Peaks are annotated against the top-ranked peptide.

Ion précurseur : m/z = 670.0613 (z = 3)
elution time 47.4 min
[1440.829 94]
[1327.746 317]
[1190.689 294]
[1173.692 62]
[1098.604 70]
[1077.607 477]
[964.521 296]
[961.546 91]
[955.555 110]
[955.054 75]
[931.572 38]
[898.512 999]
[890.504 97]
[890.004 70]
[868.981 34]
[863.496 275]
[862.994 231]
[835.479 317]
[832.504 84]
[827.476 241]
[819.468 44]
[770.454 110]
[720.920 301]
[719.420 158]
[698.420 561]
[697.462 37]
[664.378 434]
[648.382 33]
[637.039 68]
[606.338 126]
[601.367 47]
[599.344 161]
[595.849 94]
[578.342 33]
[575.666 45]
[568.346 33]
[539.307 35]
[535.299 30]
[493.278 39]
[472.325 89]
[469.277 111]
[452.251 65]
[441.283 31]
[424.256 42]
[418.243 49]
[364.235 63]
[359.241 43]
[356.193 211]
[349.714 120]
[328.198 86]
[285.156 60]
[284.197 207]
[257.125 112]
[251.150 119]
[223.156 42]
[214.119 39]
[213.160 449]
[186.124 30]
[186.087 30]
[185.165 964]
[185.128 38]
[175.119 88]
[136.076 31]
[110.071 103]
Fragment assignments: 110.071 [H immonium] | 175.119 [y(1)] | 185.128 [int(IA)] | 185.165 [a(2)] | 186.087 [int(AN)] | 186.124 [int(NV-CO)] | 213.160 [b(2)] | 214.119 [int(NV)] | 223.156 [int(IH-CO)] | 251.150 [int(IH)] | 257.125 [int(AAN)] | 284.197 [b(3)] | 285.156 [int(ANV)] | 349.714 [y(6)^2] | 356.193 [int(AANV)] | 359.241 [y(3)] | 364.235 [int(IHL)] | 418.243 [y(7)^2] | 441.283 [a(5)] | 452.251 [b(5)-NH3] | 469.277 [b(5)] | 472.325 [y(4)] | 493.278 [int(HLLE)] | 539.307 [y(9)^2] | 568.346 [b(6)] | 575.666 [y(15)^3] | 578.342 [b(11)-H2O^2] | 595.849 [y(10)^2] | 599.344 [y(16)^3] | 601.367 [y(5)] | 637.039 [y(17)^3] | 664.378 [y(11)^2] | 698.420 [y(6)] | 720.920 [y(12)^2] | 770.454 [y(13)^2] | 827.476 [y(14)^2] | 835.479 [y(7)] | 862.994 [y(15)^2] | 863.496 [y(15)^2 iso1] | 890.004 [y(16)-NH3^2] | 890.504 [y(16)-NH3^2 iso1] | 898.512 [y(16)^2] | 931.572 [b(9)] | 955.054 [y(17)^2] | 955.555 [y(17)^2 iso1] | 964.521 [y(8)] | 1077.607 [y(9)] | 1173.692 [b(11)] | 1190.689 [y(10)] | 1327.746 [y(11)] | 1440.829 [y(12)]
Best candidate: VIAANVIHLLEHPEIALR (near certain, 99%)
PTMs: none; Formula: C92H154N26O24; Calculated mass: 2007.1629 Da; Error: -0.4 ppm; Explained intensity: 91%; Bond coverage: 16 of 17; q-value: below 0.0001; Residues the ladder does not order: A16-L17

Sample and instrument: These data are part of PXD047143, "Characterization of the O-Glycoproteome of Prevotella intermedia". Sample organism: Prevotella intermedia ATCC 25611 = DSM 20706. Experimental condition: strain: ATCC 25611. enzyme=trypsin. Data acquired on Orbitrap Fusion Lumos.